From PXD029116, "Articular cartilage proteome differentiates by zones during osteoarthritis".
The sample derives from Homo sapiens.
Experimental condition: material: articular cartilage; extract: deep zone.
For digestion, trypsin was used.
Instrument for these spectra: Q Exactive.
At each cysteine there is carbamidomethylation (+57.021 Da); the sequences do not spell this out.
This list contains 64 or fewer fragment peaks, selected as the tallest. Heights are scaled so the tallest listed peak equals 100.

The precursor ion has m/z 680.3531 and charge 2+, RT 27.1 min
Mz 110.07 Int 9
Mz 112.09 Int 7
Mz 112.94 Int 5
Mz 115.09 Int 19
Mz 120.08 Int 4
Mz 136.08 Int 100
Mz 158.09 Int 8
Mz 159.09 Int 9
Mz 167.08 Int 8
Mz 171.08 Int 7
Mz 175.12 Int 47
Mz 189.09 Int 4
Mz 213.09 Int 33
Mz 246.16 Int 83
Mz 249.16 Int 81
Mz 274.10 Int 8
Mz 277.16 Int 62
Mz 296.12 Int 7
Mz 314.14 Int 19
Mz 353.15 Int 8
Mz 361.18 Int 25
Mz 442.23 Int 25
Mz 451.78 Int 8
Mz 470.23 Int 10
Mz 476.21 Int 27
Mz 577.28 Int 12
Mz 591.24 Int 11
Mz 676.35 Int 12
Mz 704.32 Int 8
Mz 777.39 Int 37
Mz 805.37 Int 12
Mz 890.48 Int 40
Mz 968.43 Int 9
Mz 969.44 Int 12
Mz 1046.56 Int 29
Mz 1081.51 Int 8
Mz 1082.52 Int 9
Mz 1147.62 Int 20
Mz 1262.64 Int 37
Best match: PDTGVLTVSWER - 0.99
Monoisotopic mass: 1358.6830 Da | Precursor mass error: +6.3 ppm | Bond coverage: 8 of 11 | Organism: Homo sapiens | Precursor neutral mass: 1358.692 Da | Stretches of unproven order: G4-V5, S9-E11
Peak annotations: y1+ 175.12, y4+ 577.28, y5+ 676.35, y6+ 777.39, y7+ 890.48, y9+ 1046.56, y10+ 1147.62, y11+ 1262.64, b2+ 213.09, b3+ 314.14, b5+ 470.23, y1-NH3+ 158.09, b3-H2O+ 296.12, b4-H2O+ 353.15, a5+ 442.23, internal DTG 274.10, imm. R-NH3 112.09, imm. W 159.09